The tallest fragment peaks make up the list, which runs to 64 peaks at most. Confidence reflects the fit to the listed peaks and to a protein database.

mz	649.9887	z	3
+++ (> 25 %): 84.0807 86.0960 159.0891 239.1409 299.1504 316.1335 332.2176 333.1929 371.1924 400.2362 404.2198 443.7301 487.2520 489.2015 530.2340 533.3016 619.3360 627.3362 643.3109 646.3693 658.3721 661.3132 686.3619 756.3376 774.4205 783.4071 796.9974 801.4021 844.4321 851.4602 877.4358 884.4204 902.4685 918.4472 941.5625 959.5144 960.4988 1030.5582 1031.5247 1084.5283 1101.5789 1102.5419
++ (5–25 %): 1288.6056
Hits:
#1 TMLDSLWAAGQELQAWK	highly likely
Mods: none
Molecular formula: C88H134N22O26S
Monoisotopic mass: 1946.9560 Da
Error: -6.0 ppm
Share of listed intensity explained: 40%
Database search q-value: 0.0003
Organism: Homo sapiens
Precursor neutral mass: 1946.944 Da
Residues whose order the peaks leave open: T1-L6, E12-A15, W16-K17
Fragment matches:
333.1929,y2
774.4205,y6
902.4685,y7
959.5144,y8
1101.5789,y10
661.3132,b6
918.4472,b8
1084.5283,y10-17
530.2340,b5-18
643.3109,b6-18
371.1924,int(QEL)
84.0807,immonium K-17
86.0960,immonium L/I
159.0891,immonium W

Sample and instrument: Sampled organism(s): Homo sapiens. Recorded for this sample: material: induced pluripotent stem cells; strain: 32R1-P32. Digestion: trypsin. Instrument for these spectra: TripleTOF 5600.